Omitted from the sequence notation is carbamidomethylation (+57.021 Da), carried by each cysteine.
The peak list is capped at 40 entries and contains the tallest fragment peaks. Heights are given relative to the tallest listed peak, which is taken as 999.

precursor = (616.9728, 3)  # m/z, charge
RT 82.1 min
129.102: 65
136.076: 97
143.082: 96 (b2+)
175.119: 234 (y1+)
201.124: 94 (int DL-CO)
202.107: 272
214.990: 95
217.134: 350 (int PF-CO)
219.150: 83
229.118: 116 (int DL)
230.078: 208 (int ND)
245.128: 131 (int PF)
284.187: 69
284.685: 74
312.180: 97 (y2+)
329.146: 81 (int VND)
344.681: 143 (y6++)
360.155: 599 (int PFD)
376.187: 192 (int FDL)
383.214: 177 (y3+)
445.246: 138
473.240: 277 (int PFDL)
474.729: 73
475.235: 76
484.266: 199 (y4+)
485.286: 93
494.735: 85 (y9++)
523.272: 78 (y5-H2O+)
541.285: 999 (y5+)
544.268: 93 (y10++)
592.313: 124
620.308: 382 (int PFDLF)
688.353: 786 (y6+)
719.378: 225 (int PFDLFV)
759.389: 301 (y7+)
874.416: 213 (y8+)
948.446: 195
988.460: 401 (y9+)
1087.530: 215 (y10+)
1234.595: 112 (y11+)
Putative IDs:
* AAPFDLFVNDAFGTAHR | firm
Calculated monoisotopic mass: 1847.8955 Da
Error: +0.6 ppm
Matched intensity: 83%
Bond coverage: 12 of 16
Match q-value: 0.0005
Protein's organism: Ectocarpus siliculosus
Neutral mass: 1847.897 Da
Order taken from the database: P3-L6

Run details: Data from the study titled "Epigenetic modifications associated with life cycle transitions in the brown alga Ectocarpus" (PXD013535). Sample origin: Ectocarpus siliculosus. Experimental condition: strain: Ec32; material: histones from isolated nuclei; extract: acid-extracted histones, SDS-PAGE gel band, protease digest. Protein digestion was performed with trypsin. Precursors were fragmented using HCD; instrument: Q Exactive HF-X.